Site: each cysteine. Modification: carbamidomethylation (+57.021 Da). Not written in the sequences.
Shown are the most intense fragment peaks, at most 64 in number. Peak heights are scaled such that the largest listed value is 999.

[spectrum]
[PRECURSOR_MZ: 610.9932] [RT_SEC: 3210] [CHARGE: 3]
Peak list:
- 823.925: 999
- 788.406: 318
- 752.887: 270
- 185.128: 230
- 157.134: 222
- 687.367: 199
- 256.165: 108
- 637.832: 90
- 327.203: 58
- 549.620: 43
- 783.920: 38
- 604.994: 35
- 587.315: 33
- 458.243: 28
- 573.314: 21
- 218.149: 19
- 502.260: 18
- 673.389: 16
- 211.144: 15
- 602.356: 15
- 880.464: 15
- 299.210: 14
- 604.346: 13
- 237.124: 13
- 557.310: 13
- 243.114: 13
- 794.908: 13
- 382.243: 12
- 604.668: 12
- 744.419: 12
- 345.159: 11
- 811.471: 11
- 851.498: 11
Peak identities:
a2: 157.13
b2: 185.13
y2: 218.15
b3: 256.17
a4: 299.21
b4: 327.20
b5: 458.24
y15 3+: 549.62
b6: 557.31
y10 2+: 573.31
y16 3+: 587.32
precursor-H2O 3+: 604.99
y11 2+: 637.83
y12 2+: 687.37
y13 2+: 752.89
y14 2+: 788.41
y15 2+: 823.93
y16 2+: 880.46
Putative peptide: ALAAMVEDLTERALEAK
Reliability: 99%
Mods: none | Elemental formula: C78H135N21O27S | Mass error: +1.1 ppm

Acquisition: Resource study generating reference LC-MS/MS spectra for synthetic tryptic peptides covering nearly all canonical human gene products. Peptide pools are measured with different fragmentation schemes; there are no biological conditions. Experimental condition: run type: standard. How were the ions fragmented? By HCD. The peptides are synthetic standards.